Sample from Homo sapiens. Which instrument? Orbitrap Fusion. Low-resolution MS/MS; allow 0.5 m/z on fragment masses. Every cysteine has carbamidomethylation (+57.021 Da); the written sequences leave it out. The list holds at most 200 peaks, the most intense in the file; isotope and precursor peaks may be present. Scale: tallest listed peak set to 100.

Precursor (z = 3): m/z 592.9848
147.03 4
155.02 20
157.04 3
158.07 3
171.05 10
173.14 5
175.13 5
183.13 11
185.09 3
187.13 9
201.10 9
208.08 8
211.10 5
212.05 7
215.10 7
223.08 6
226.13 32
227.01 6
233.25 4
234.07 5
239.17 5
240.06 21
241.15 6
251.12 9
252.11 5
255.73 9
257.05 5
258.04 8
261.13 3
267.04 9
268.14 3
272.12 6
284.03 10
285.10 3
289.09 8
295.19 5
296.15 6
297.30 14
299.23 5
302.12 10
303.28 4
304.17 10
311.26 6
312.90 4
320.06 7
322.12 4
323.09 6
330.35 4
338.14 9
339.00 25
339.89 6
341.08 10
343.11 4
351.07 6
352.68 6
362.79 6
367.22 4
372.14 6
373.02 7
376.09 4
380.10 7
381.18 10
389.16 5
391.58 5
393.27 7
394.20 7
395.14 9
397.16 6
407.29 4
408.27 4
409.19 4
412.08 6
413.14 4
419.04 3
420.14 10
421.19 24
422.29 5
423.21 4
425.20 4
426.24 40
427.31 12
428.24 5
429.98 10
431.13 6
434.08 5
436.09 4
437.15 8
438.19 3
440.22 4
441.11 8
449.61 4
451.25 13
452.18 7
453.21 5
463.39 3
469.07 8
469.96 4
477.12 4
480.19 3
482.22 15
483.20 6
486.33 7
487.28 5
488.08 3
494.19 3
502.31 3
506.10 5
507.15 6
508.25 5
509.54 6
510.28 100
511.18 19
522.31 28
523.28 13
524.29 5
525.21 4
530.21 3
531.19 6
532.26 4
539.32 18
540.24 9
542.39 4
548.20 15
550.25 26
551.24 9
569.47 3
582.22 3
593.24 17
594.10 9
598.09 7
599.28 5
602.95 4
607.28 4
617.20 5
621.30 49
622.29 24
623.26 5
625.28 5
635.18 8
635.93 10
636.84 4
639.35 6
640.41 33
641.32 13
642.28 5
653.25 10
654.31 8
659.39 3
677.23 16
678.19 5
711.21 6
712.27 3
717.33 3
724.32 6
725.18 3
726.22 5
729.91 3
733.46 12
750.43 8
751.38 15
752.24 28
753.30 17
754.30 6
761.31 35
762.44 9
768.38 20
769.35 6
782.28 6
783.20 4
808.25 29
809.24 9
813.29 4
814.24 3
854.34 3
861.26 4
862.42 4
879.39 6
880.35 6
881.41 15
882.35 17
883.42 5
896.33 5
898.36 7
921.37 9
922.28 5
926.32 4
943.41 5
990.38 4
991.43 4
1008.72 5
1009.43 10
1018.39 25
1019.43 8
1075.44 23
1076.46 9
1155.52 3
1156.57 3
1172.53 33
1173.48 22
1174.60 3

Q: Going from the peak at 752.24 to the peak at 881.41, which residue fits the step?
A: Spacing 129.17 -> glutamate (E), residue mass 129.04.

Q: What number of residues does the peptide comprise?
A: 16 residues.

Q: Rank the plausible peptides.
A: VAIHEAMEQQTISIAK(+8.01), firm

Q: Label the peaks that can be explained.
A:
  155.02 y1
  171.05 b2
  208.08 y2-H2O
  226.13 y2
  421.19 b4
  422.29 b4 isotope
  426.24 y4
  427.31 y4 isotope
  539.32 y5
  540.24 y5 isotope
  550.25 b5
  551.24 b5 isotope
  621.30 b6
  622.29 b6 isotope
  640.41 y6
  641.32 y6 isotope
  751.38 y7-NH3
  752.24 b7
  753.30 b7 isotope
  768.38 y7
  769.35 y7 isotope
  881.41 b8
  1009.43 b9
  1156.57 y10

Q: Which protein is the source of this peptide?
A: DNA replication licensing factor MCM5 (MCM5, P33992), residues 456 to 471.

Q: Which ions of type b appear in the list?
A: b2, b4, b5, b6, b7, b8 and b9.

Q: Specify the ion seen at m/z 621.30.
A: The ion b6 accounts for m/z 621.30: the first 6 residues (VAIHEA), charge 1+.

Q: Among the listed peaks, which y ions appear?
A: y1, y2, y4, y5, y6, y7 and y10.